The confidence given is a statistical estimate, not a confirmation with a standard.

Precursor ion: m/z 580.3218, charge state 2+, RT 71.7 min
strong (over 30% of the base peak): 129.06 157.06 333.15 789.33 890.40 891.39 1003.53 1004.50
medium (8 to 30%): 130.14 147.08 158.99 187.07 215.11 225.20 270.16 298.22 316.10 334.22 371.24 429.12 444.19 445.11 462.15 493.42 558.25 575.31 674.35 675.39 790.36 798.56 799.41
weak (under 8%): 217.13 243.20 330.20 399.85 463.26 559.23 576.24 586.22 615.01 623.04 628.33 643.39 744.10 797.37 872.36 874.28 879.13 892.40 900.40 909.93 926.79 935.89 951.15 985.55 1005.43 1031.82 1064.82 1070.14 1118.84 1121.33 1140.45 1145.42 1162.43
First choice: GVITDVIEWK
Conf.: 99%
Also possible: -
Monoisotopic mass: 1158.6285 Da | Mass error: +0.5 ppm | Intensity explained: 70% | Cleavages seen: 8 of 9 | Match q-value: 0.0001 | Neutral mass: 1158.629 Da
Identified fragments: a2 129.06; y1 147.08; b2 157.06; immonium W 158.99; b3 270.16; y2-17 316.10; y2 333.15; b4 371.24; y3-18 444.19; y3-18 isotope 445.11; y3 462.15; y3 isotope 463.26; y8-18^2+ 493.42; y4-17 558.25; y4 575.31; y4 isotope 576.24; y5 674.35; y5 isotope 675.39; y6 789.33; y6 isotope 790.36; y7-18 872.36; y7 890.40; y7 isotope 891.39; y8 1003.53

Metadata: Organism of origin: Xenopus laevis. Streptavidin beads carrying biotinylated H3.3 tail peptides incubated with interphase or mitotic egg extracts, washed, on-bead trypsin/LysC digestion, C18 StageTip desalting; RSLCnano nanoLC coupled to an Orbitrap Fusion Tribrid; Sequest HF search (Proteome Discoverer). Experimental condition: material: egg extract; extract: biotinylated H3.3 N-terminal tail peptide pull-down, streptavidin beads. Cleaved with trypsin. Ions fragmented via HCD. The fragment scans are low resolution (about ±0.5 m/z).